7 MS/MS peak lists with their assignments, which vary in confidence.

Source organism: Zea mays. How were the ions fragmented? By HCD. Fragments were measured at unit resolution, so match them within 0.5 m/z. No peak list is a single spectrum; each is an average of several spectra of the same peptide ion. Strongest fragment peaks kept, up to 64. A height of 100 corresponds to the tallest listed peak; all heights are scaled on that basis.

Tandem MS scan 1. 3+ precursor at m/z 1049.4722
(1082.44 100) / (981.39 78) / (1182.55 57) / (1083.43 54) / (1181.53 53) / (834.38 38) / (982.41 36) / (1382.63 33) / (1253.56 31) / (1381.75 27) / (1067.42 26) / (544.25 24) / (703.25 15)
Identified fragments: 834.38 is y7; 981.39 is y8 +F; 1082.44 is y9 +T; 1181.53 is y10 +V; 1381.75 is y12 +EA; 544.25 is b5; 703.25 is y6-17; 982.41 is y8+i
Putative peptide: IEETASNEETETSTAATEAVTFNEDITDK - uncertain, 60% / another sequence or form - uncertain, 40%

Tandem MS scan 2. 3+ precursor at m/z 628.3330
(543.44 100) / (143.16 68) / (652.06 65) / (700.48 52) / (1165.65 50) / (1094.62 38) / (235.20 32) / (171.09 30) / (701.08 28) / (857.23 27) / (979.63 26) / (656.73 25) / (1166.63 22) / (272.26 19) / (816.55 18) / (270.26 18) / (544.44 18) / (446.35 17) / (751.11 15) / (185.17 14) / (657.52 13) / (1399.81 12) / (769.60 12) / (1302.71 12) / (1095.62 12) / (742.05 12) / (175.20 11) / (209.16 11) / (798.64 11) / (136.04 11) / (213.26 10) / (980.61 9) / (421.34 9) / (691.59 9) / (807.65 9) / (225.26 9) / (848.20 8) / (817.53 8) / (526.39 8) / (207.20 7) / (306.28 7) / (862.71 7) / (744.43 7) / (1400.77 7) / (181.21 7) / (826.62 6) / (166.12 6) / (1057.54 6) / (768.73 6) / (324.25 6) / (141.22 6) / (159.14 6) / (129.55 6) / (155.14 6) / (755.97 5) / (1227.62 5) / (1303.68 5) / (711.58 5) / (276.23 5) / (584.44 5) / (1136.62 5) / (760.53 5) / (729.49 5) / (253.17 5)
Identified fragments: 175.20 is y1 +R; 276.23 is y2 +T; 446.35 is y4 +GI; 543.44 is y5 +P; 272.26 is y5(2+); 816.55 is y7 +C(cam)L; 979.63 is y8 +Y; 1094.62 is y9 +D; 1165.65 is y10 +A; 1302.71 is y11 +H; 652.06 is y11(2+); 1399.81 is y12 +P; 700.48 is y12(2+); 751.11 is y13(2+) +T; 807.65 is y14(2+) +L; 857.23 is y15(2+) +V; 171.09 is b2 +GI; 270.26 is b3 +V; 1227.62 is b11; 526.39 is y5-17; 691.59 is y12-18(2+); 742.05 is y13-18(2+); 848.20 is y15-18(2+); 143.16 is a2; 798.64 is y14-18(2+) or y7-18; 136.04 is imm. Y; 544.44 is y5+i; 817.53 is y7+i; 980.61 is y8+i; 1095.62 is y9+i; 1166.63 is y10+i; 1303.68 is y11+i; 1400.77 is y12+i
Putative peptide: GIVLTPHADYC(cam)LPGITR - secure, 99%
Mods: carbamidomethylation on C11 | Calculated mass: 1881.9771 Da | Explained intensity: 72%

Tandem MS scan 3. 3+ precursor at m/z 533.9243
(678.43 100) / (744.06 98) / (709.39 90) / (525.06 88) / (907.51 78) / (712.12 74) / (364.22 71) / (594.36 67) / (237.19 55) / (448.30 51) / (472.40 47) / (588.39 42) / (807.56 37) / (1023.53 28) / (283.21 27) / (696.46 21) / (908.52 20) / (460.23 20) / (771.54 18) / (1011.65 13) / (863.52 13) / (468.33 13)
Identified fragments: 364.22 is y3 +GC(cam)K; 594.36 is y5 +TE; 709.39 is y6 +D; 907.51 is y8 +VV; 696.46 is y12(2+); 863.52 is a8; 908.52 is y8+i
Putative peptide: HAFSLHVVDTEGC(cam)K - probable, 90%
Mods: carbamidomethylation on C13 | Calculated mass: 1598.7511 Da | Explained intensity: 34%

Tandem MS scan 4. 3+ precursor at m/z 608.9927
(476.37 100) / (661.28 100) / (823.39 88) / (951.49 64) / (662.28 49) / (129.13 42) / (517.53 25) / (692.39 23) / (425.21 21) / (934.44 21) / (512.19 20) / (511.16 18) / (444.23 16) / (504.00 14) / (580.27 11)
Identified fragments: 661.28 is y7; 823.39 is b7; 951.49 is b8 +Q; 476.37 is b8(2+); 129.13 is y1-18; 692.39 is b6-18; 934.44 is b8-17; 662.28 is y7+i
Putative peptide: KAHLMEIQVNGGTIADK - uncertain, 60% / another sequence or form - uncertain, 40%

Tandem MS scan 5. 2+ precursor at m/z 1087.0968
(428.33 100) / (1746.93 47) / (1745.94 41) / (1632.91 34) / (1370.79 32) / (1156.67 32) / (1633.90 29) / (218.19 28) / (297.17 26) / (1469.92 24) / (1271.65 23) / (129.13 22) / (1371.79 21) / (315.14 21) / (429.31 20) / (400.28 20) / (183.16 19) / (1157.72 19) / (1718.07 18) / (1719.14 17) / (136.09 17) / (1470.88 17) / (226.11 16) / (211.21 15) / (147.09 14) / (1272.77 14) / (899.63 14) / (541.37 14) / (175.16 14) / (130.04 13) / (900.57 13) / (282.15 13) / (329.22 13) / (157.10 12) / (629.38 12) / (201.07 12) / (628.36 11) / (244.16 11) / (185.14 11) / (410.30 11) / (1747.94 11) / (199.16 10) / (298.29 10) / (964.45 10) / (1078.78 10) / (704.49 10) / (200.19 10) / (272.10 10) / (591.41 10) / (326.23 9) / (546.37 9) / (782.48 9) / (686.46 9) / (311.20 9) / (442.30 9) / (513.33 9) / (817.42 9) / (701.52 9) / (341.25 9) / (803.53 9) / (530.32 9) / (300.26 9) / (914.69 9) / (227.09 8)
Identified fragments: 147.09 is y1 +K; 218.19 is y2 +A; 628.36 is y6; 899.63 is y8 +RD; 1156.67 is y11 +AAD; 1271.65 is y12 +D; 1370.79 is y13 +V; 1469.92 is y14 +V; 1632.91 is y15 +Y; 1745.94 is y16 +L; 157.10 is b2 +GV; 244.16 is b3 +S; 315.14 is b4 +A; 704.49 is b7 +ILY; 803.53 is b8 +V; 201.07 is y2-17; 226.11 is b3-18; 297.17 is b4-18; 686.46 is b7-18; 400.28 is a5; 513.33 is a6; 129.13 is a2 or y1-18; 410.30 is b5-18 or y4-18; 428.33 is y4 or b5; 541.37 is b6 or y5; 136.09 is imm. Y; 1157.72 is y11+i; 1272.77 is y12+i; 1371.79 is y13+i; 1470.88 is y14+i; 1633.90 is y15+i; 1746.93 is y16+i
Putative peptide: GVSAILYVVDAADRDSIPIAK - secure, 99%
Mods: none | Calculated mass: 2172.1790 Da | Explained intensity: 66%

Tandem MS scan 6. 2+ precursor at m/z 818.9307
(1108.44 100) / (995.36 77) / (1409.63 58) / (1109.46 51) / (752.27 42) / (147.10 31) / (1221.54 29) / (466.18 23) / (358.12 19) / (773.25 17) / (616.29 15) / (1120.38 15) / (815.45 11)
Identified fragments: 147.10 is y1 +K; 752.27 is y6; 995.36 is y8 +NE; 1108.44 is y9 +L; 1221.54 is y10 +I; 1409.63 is y12 +ST; 1109.46 is y9+i
Putative peptide: KVSTILNEEFQNSK - probable, 90%
Mods: none | Calculated mass: 1635.8468 Da | Explained intensity: 79%

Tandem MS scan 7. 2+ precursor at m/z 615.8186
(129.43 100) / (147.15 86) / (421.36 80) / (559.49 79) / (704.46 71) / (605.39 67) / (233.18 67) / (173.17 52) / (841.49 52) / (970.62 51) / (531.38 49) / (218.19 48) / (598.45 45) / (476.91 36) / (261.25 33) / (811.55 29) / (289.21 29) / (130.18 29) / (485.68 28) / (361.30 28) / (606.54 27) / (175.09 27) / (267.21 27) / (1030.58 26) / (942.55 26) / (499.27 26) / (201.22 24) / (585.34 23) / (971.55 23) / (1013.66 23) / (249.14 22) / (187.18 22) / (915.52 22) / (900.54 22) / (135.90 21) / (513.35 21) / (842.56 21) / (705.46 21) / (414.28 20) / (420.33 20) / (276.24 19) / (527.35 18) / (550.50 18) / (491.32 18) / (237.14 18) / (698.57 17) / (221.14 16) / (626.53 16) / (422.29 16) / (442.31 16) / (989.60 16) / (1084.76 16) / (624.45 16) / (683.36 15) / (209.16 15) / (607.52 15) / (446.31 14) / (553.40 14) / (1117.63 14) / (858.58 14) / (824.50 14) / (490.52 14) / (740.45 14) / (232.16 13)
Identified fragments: 147.15 is y1 +K; 218.19 is y2 +A; 289.21 is y3 +A; 420.33 is y4 +M; 491.32 is y5 +A; 605.39 is y6 +N; 704.46 is y7 +V; 841.49 is y8 +H; 421.36 is y8(2+); 970.62 is y9 +E; 1117.63 is y10 +F; 559.49 is y10(2+); 261.25 is b2 +IF; 527.35 is b4 +EH; 626.53 is b5 +V; 740.45 is b6 +N; 811.55 is b7 +A; 942.55 is b8 +M; 1013.66 is b9 +A; 201.22 is y2-17; 824.50 is y8-17; 233.18 is a2; 499.27 is a4; 606.54 is y6+i; 705.46 is y7+i; 842.56 is y8+i; 971.55 is y9+i
Putative peptide: IFEHVNAMAAK - secure, 99%
Mods: none | Calculated mass: 1229.6227 Da | Explained intensity: 52%